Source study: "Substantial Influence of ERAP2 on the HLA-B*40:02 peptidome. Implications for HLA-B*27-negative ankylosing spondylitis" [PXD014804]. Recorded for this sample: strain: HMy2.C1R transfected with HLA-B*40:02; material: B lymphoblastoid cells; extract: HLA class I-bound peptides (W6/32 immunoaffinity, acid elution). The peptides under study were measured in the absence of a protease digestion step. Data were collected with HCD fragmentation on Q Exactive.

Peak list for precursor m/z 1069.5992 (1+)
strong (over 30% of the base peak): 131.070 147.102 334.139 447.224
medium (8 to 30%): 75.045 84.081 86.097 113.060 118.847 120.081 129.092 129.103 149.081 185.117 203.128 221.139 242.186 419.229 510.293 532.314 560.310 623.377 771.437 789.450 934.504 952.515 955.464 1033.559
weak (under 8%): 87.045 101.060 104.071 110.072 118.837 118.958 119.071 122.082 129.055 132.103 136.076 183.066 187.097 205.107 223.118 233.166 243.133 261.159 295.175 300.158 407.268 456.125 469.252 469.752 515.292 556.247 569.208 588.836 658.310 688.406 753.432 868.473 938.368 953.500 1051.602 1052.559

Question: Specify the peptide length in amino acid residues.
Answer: Its length is 9 residues.

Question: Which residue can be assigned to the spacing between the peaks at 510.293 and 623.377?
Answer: The spacing of 113.084 matches leucine or isoleucine (L/I), whose residue mass is 113.084.

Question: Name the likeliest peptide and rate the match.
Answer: GEFILKTYV
How sure: 0.90

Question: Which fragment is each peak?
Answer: 510.293 y4; 623.377 y5; 334.139 b3; 447.224 b4; 560.310 b5; 688.406 b6; 789.450 b7; 952.515 b8; 771.437 b7-H2O; 934.504 b8-H2O; 419.229 a4; 532.314 a5; 1052.559 parent-NH3; 84.081 immonium K-NH3; 86.097 immonium L/I; 120.081 immonium F; 136.076 immonium Y

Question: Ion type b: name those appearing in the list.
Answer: b3, b4, b5, b6, b7 and b8.

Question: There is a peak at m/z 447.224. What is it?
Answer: Peak m/z 447.224 -> b4: the first 4 residues (GEFI), charge 1+.

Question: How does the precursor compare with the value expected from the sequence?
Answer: The calculated m/z is 1069.5928, so the error is +6.0 ppm.

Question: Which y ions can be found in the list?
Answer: y4 and y5.